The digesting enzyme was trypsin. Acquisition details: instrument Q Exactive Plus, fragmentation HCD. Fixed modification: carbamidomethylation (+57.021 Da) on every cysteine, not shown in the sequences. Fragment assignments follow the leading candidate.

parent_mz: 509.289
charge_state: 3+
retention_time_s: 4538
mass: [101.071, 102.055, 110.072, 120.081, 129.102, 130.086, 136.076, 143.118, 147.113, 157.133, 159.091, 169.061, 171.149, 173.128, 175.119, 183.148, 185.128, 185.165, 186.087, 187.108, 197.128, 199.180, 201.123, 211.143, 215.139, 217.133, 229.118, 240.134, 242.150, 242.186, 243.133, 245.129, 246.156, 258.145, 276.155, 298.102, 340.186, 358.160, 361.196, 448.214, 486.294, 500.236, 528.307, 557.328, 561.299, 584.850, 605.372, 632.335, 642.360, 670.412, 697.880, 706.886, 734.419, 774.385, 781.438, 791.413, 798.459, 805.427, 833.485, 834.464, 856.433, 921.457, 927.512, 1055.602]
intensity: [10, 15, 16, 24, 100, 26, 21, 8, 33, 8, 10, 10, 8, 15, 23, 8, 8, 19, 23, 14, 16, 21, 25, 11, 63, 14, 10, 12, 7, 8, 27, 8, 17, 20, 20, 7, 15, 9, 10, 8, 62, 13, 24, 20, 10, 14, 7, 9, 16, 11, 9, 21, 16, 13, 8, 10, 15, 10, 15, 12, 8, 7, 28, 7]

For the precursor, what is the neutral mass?
1524.845 Da, found by subtracting 1.00728 from the m/z and multiplying the difference by 3.

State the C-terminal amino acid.
The residue is lysine (K).

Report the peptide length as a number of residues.
Residue count: 13.

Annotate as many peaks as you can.
147.113 [y1 +K], 276.155 [y2 +E], 486.294 [y4 +PL], 557.328 [y5 +A], 670.412 [y6 +L], 927.512 [y8 +EQ], 1055.602 [y9 +K], 528.307 [y9(2+)], 584.850 [y10(2+) +L], 642.360 [y11(2+) +D], 706.886 [y12(2+) +E], 243.133 [b2 +LE], 358.160 [b3 +D], 856.433 [b7], 129.102 [y1-H2O], 130.086 [y1-NH3], 258.145 [y2-H2O], 781.438 [y7-NH3], 697.880 [y12-H2O(2+)], 215.139 [a2], 157.133 [LA-CO internal], 183.148 [PL-CO internal], 185.128 [LA internal], 201.123 [DL-CO internal], 211.143 [PL internal], 229.118 [DL internal], 242.150 [QL internal], 242.186 [LK internal], 340.186 [PLE internal], 101.071 [Imm-Q], 102.055 [Imm-E]

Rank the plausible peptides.
* LEDLKEQLAPLEK, 99%

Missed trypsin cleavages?
Missed after K5; count 1.

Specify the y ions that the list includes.
y1, y2, y4, y5, y6, y8, y9, y10, y11 and y12.

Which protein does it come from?
Calcium uniporter protein, mitochondrial (MCU, Q8NE86), residues 207 to 219.